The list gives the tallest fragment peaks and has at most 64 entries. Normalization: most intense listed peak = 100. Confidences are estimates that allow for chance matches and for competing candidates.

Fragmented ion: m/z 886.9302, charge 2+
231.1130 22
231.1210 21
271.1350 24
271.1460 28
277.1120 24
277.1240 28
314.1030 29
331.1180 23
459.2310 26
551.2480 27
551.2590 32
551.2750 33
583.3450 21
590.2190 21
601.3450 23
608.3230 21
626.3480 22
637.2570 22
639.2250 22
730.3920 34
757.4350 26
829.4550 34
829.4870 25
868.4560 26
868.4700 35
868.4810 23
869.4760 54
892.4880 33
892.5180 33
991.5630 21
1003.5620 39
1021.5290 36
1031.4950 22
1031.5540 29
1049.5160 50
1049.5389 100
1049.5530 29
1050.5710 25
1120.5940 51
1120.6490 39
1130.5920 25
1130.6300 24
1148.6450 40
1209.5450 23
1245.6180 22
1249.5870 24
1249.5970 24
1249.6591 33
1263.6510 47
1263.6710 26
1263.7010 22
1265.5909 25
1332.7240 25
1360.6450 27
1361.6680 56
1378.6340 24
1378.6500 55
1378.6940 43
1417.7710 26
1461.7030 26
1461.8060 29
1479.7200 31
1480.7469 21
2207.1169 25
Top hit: EPRFISVGYVDDTQF
Certainty: secure, 99%
Could also be: none
Modified residues: none
Molecular formula: C81H117N19O26
Explained intensity: 36%
Bond coverage: 7 of 14
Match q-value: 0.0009
Neutral mass: 1771.846 Da
Marked peaks:
730.3920 → b6
829.4550 → b7
1049.5389 → b9
1148.6450 → b10
1263.6510 → b11
1378.6500 → b12
1479.7200 → b13
277.1240 → y2-17
626.3480 → b5-17
868.4700 → b8-18
869.4760 → b8-17
1031.5540 → b9-18
1130.5920 → b10-18
1245.6180 → b11-18
1360.6450 → b12-18
1361.6680 → b12-17
1461.7030 → b13-18
601.3450 → internal-PRFIS
1480.7469 → b13 iso1

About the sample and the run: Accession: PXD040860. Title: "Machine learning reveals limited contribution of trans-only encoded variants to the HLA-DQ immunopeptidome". Organism: Homo sapiens. The sample: run type: fraction series; strain: IHW09063; material: HLA-homozygous B lymphoblastoid cells; medium: RPMI with 15% fetal bovine serum and sodium pyruvate; extract: HLA-DQ-bound peptides (SPVL3 antibody affinity eluate); fraction: RP-HPLC fraction 23. No protease was used to prepare these peptides. Acquisition was done on TripleTOF 5600.